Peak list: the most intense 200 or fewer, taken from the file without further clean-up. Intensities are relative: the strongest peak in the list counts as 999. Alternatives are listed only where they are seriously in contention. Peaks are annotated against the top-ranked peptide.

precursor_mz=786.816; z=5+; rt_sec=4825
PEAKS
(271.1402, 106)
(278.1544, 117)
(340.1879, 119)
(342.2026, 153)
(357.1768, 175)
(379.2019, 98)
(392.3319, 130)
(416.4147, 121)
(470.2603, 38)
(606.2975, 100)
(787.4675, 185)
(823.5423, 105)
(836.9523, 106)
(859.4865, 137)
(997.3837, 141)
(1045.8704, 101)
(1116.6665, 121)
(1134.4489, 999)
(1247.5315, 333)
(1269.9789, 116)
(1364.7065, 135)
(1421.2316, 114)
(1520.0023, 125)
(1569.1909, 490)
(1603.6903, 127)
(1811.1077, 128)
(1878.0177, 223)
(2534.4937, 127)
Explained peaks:
278.1544,y2
379.2019,y3
997.3837,y8
1134.4489,y9
1247.5315,y10
1603.6903,y13
823.5423,b7
859.4865,b15++
271.1402,int AQA
340.1879,int PLE
342.2026,int IID
357.1768,int DLQ
470.2603,int IDLQ
Candidate: IIKPDKKPVTPLEEEIAQAIIDLQIHDDWSDTMK 0.60
Observed mass: 3929.044 Da

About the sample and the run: Sample organism: Schistosoma mansoni. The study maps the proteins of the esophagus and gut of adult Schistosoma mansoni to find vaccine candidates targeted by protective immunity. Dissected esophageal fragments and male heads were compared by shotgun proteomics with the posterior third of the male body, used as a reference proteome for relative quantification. Sample details: material: esophageal fragment; time: adult, 45 days after mouse infection. Peptides were produced with trypsin as the protease.